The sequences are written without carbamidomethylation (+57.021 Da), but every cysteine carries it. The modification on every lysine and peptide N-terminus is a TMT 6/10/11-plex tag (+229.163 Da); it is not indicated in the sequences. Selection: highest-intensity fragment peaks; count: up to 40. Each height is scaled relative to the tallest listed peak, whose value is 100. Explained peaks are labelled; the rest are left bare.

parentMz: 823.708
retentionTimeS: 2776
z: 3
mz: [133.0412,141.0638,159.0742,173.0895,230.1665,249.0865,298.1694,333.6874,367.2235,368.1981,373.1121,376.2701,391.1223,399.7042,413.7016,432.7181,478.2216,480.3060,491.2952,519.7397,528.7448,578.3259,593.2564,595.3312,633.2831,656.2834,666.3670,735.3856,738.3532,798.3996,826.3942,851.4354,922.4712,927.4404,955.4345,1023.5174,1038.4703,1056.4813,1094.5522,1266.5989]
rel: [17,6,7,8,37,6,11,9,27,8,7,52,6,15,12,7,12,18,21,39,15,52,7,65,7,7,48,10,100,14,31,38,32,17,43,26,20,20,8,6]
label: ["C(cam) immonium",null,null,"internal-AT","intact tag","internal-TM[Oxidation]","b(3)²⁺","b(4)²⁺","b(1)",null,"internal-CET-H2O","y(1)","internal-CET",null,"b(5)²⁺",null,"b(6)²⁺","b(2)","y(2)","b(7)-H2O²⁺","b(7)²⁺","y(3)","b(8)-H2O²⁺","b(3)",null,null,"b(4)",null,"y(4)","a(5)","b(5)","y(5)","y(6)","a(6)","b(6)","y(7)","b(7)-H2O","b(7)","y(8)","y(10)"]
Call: HLDACETM[Oxidation]GN[Deamidated]ATAICSDK 0.95
Mods: oxidation on M8 and deamidation on N10 | Elemental formula: C94[13C]8H167N25[15N]2O37S3 | Theoretical neutral mass: 2468.1387 Da | Cleavages seen: 16 of 17 | Observed mass: 2468.102 Da

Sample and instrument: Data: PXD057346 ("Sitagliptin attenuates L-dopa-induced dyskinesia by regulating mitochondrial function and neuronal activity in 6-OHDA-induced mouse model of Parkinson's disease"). The sample derives from Mus musculus. The study tests whether sitagliptin, an antidiabetic drug, reduces L-dopa-induced dyskinesia in a mouse model of Parkinson's disease made by unilateral 6-OHDA lesion. Lesioned mice received L-dopa with vehicle or with sitagliptin for 11 days, and striatal proteomes were compared by TMT 11-plex labelling with high-pH fractionation. The sample: run type: fraction series; material: striatum; mixed conditions: vehicle + L-dopa and sitagliptin + L-dopa; fraction: fraction 01. The proteins underwent trypsin digestion. The instrument was Orbitrap Exploris 240, and the fragmentation method was HCD.